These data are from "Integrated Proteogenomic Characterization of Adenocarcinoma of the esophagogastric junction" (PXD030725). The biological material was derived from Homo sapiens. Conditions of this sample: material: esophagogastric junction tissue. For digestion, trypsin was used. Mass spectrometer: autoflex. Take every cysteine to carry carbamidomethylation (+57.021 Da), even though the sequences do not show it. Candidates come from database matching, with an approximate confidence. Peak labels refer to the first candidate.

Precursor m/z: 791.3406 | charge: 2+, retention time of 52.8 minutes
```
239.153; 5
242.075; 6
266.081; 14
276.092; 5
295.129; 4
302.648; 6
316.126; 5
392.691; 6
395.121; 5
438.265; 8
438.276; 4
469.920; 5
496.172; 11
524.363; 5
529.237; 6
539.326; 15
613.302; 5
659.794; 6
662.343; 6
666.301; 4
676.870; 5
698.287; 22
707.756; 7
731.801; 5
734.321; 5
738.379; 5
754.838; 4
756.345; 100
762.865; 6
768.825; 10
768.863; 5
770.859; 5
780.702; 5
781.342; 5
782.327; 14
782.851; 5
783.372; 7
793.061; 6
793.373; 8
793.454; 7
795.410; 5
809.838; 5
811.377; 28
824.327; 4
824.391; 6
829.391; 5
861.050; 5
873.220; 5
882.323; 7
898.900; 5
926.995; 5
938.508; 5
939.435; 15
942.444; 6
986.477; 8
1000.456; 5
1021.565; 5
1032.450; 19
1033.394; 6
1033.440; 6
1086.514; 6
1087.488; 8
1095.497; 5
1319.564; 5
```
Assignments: [(266.081, "y2"), (395.121, "y3"), (496.172, "y4"), (698.287, "b6"), (782.327, "precursor-H2O²⁺"), (793.373, "b7-H2O"), (811.377, "b7"), (939.435, "b8"), (1086.514, "b9")]
Putative peptide: SHNLDMIQFTESC, 0.99
PTMs: only the fixed ones | Elemental formula: C65H100N18O24S2 | Precursor error: +4.2 ppm | Backbone bonds with an ion: 6 of 12 | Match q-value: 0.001 | Protein: Cathepsin E (CTSE, P14091) | Protein positions: 48-60 | Peptide ends: one end was not made by the enzyme